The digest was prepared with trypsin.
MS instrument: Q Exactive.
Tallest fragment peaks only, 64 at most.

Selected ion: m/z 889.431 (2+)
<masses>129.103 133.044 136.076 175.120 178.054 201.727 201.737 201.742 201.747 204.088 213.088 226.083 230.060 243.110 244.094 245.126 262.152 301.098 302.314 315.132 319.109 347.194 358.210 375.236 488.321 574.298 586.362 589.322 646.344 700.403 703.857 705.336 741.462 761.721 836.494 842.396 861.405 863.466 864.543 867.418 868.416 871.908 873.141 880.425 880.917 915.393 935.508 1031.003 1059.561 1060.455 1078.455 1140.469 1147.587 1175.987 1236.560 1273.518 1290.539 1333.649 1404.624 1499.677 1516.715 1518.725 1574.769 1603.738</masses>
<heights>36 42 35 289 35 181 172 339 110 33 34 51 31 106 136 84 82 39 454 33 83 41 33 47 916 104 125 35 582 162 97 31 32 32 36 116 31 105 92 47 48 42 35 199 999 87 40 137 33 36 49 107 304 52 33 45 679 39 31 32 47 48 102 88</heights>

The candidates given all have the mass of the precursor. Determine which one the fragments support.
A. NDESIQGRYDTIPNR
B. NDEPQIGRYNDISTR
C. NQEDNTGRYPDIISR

Option C.

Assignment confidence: high
Peaks accounted for:
y1	175.120
y2	262.152
y3	375.236
y4	488.321
y6	700.403
y7	863.466
y10++	589.322
y11++	646.344
y12++	703.857
b2	243.110
b8	915.393
b9	1078.455
b11	1290.539
b13	1516.715
b14	1603.738
y2-NH3	245.126
y3-NH3	358.210
y9-NH3	1059.561
y13-NH3	1518.725
b2-NH3	226.083
b9-H2O	1060.455
b11-NH3	1273.518
b13-NH3	1499.677
p-H2O++	880.425
p-NH3++	880.917
internal PD	213.088
Y immonium	136.076